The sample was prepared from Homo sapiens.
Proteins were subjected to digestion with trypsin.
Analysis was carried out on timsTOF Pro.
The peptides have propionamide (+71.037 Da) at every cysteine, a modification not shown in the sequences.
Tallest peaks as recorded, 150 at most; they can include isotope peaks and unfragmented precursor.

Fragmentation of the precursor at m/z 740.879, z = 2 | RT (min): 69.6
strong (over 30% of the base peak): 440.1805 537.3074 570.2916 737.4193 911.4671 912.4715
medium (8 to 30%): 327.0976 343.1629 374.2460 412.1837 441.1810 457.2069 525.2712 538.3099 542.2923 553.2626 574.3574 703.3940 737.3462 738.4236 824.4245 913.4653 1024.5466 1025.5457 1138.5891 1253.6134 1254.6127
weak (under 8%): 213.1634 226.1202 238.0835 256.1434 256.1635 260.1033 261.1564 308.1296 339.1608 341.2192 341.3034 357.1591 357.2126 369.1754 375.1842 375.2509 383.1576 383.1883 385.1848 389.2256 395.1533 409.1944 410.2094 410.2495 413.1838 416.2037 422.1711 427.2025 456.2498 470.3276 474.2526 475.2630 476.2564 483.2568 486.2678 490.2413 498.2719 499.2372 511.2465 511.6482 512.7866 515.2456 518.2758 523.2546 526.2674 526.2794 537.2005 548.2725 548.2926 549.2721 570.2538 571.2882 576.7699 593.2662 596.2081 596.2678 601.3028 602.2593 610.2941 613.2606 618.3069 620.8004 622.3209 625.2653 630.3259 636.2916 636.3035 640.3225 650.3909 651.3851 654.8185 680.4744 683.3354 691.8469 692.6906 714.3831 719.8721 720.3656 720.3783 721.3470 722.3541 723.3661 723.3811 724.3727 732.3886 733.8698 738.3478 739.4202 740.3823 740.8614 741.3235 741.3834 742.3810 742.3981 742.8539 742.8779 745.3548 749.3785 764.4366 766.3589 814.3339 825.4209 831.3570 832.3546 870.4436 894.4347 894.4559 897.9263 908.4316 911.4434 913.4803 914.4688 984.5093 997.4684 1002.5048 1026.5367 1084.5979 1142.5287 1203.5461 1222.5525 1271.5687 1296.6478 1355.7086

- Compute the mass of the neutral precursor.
  The m/z less the proton mass (1.00728), all multiplied by 2, is 1479.743 Da.

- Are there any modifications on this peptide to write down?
  No reportable modification.

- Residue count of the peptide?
  A total of 13 residues.

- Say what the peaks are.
  b4	343.1629
y3-NH3	357.2126
y3	374.2460
b5-NH3	440.1805
b5-NH3 iso1	441.1810
internal LDNI	456.2498
b5	457.2069
y8 2+	512.7866
y4	537.3074
y4 iso1	538.3099
a6	542.2923
b6-NH3	553.2626
b6	570.2916
y10-H2O 2+	618.3069
y5	650.3909
y6	737.4193
y6 iso1	738.4236
y6 iso2	739.4202
b8-NH3	814.3339
b8	831.3570
y7-NH3	894.4347
y7	911.4671
y7 iso1	912.4715
y7 iso2	913.4803
y8	1024.5466
y9	1138.5891
b11-H2O	1203.5461
y10	1253.6134
y10 iso1	1254.6127

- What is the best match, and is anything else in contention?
  GGLDNICSIYNLK
Probability correct: 0.99

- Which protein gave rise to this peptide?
  Guanine nucleotide-binding protein subunit beta-4 (GNB4, Q9HAV0), residues 115 to 127 (shared; other genes: 1).

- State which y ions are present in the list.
  y3, y4, y5, y6, y7, y8, y9 and y10.